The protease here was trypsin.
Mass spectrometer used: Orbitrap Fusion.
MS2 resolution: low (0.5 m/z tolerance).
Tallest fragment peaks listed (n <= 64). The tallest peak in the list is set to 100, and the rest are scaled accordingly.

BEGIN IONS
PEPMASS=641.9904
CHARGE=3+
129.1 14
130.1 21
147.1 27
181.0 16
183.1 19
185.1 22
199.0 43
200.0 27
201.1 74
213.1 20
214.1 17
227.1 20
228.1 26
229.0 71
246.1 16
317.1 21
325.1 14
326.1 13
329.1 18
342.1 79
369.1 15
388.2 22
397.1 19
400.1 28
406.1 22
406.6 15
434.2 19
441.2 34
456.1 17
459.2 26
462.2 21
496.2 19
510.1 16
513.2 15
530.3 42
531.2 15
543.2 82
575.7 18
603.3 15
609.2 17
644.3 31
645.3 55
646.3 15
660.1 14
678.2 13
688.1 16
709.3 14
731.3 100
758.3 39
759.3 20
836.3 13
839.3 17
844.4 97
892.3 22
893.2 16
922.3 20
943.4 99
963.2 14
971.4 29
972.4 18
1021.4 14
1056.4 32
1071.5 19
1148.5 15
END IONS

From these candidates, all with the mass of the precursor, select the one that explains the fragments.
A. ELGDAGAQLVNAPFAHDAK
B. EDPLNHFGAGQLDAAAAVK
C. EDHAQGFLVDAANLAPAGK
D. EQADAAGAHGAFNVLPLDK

Selected: B, EDPLNHFGAGQLDAAAAVK.

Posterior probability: 99%
Matched peaks:
* 943.4 = y10
* 342.1 = b3
* 645.3 = y7
* 530.3 = y6
* 758.3 = y8
* 441.2 = y5-H2O
* 147.1 = y1
* 228.1 = y2-H2O or b4++
* 459.2 = y5
* 892.3 = b8-H2O
* 388.2 = y4
* 317.1 = y3
* 227.1 = b2-H2O
* 759.3 = y8 13C
* 1071.5 = y12
* 893.2 = b8-H2O 13C
* 246.1 = y2
* 1148.5 = b11-H2O
* 513.2 = y6-NH3
* 646.3 = y7 13C
* 531.2 = y6 13C
* 836.3 = b7-NH3
* 678.2 = y14++ or a6